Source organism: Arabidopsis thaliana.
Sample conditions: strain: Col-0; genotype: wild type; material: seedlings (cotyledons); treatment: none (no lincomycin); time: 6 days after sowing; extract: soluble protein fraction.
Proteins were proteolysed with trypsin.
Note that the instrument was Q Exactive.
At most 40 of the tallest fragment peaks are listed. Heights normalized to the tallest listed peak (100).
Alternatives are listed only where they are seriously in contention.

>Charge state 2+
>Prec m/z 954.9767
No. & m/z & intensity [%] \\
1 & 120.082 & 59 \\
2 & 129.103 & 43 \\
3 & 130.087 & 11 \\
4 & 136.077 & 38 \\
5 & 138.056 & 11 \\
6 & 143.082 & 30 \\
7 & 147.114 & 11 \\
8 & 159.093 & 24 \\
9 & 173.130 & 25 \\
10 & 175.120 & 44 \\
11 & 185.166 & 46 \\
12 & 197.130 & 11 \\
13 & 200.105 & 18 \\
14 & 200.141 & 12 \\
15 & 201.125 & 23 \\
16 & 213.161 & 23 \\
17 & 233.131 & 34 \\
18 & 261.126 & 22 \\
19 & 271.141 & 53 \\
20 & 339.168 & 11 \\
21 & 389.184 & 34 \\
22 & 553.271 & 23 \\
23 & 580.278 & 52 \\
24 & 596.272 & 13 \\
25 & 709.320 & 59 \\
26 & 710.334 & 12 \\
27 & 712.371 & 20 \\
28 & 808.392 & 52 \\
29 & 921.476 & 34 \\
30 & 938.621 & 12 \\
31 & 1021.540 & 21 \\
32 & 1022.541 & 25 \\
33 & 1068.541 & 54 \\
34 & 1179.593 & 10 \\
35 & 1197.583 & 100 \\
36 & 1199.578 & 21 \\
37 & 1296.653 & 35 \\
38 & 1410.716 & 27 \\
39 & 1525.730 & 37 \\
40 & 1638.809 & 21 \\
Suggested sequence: AAQLDNVEFLVESC[+57.0215]SVK 0.99
Mods: carbamidomethylation on C14
Calculated mass: 1907.9299 Da
Precursor mass error: +4.7 ppm
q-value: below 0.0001
Observed mass: 1907.939 Da
Ions assigned: 120.082 [imm(F)], 129.103 [y1-H2O], 130.087 [y1-NH3], 143.082 [b2], 147.114 [y1], 185.166 [int LV-CO], 200.105 [int AQ], 213.161 [int LV], 271.141 [b3], 580.278 [y5], 596.272 [b6-NH3], 709.320 [y6], 712.371 [b7], 808.392 [y7], 921.476 [y8], 1068.541 [y9], 1197.583 [y10], 1296.653 [y11], 1410.716 [y12], 1525.730 [y13], 1638.809 [y14]